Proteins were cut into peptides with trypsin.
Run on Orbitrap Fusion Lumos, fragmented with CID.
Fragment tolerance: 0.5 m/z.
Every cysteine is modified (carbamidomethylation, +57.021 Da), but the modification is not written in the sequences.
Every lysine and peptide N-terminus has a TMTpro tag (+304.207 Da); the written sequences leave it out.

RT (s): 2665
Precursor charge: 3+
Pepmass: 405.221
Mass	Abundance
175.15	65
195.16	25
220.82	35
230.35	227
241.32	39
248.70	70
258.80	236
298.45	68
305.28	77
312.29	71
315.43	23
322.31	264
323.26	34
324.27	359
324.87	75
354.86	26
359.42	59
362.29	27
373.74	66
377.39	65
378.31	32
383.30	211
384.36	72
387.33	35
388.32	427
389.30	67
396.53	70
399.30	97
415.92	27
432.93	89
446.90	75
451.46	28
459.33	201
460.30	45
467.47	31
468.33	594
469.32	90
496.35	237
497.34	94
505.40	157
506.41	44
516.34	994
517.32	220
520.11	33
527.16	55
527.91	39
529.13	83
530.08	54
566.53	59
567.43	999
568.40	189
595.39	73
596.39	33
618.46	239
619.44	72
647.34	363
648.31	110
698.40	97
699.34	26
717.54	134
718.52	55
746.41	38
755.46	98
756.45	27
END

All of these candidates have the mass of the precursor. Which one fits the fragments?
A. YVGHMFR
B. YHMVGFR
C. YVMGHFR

Answer: C
In terms of matched b and y ions, the counts are 10 for A, 8 for B and 16 for C.

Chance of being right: 99%
Assigned peaks: 175.15 is y1, 322.31 is y2, 459.33 is y3, 230.35 is y3++, 516.34 is y4, 258.80 is y4++, 647.34 is y5, 324.27 is y5++, 746.41 is y6, 373.74 is y6++, 468.33 is b1, 567.43 is b2, 698.40 is b3, 755.46 is b4, 446.90 is b5++, 399.30 is p-H2O+++, 460.30 is y3 M+1, 469.32 is b1 M+1, 517.32 is y4 M+1, 568.40 is b2 M+1, 648.31 is y5 M+1, 699.34 is b3 M+1, 756.45 is b4 M+1